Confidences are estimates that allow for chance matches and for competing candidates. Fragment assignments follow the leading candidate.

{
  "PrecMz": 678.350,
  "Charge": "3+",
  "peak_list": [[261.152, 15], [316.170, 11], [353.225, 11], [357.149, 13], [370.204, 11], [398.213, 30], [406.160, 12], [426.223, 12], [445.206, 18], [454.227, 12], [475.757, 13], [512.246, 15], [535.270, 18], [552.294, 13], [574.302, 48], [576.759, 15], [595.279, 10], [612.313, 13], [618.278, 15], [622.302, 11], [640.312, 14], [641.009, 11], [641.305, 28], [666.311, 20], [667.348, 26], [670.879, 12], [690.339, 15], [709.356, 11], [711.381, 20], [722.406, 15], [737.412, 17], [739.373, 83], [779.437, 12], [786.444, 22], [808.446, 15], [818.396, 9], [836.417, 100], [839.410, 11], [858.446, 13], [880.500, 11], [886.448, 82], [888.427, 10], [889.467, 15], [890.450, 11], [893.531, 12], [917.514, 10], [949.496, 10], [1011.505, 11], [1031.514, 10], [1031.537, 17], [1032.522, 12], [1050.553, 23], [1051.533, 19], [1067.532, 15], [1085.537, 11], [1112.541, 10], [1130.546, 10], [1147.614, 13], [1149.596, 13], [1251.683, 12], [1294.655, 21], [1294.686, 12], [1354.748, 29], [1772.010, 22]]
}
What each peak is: [(261.152, "y2+ +NK"), (398.213, "y3+ +H"), (535.270, "y4+ +H"), (666.311, "y5+ +M"), (836.417, "y7+ +GI"), (949.496, "y8+ +L"), (1050.553, "y9+ +T"), (1147.614, "y10+ +P"), (574.302, "y10++"), (1294.686, "y11+ +F"), (454.227, "b5+"), (640.312, "b6+ +W"), (739.373, "b7+ +V"), (886.448, "b8+ +F"), (1032.522, "y9-H2O+"), (622.302, "b6-H2O+"), (612.313, "a6+"), (711.381, "a7+"), (858.446, "a8+")]
Proposed sequence: PPASTWVFPTLGIMHHNK
Reliability: secure, 99%
PTMs: none
Calculated mass: 2032.0353 Da
Backbone bonds with an ion: 11 of 17
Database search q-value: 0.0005
Taxon: Mus musculus
Precursor neutral mass: 2032.028 Da
Order not fixed by the main ion series: P1-T5, G12-I13, N17-K18

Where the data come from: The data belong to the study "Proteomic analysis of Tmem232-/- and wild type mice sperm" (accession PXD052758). Material from Mus musculus was analysed. The sample: material: sperm from caudal epididymis; time: 8 weeks old; multiplexed genotypes: Tmem232 knockout and wild type. Protease used: trypsin. Source instrument: timsTOF Pro. Fragment m/z values are singly charged equivalents where a charge could be assigned, and as recorded otherwise.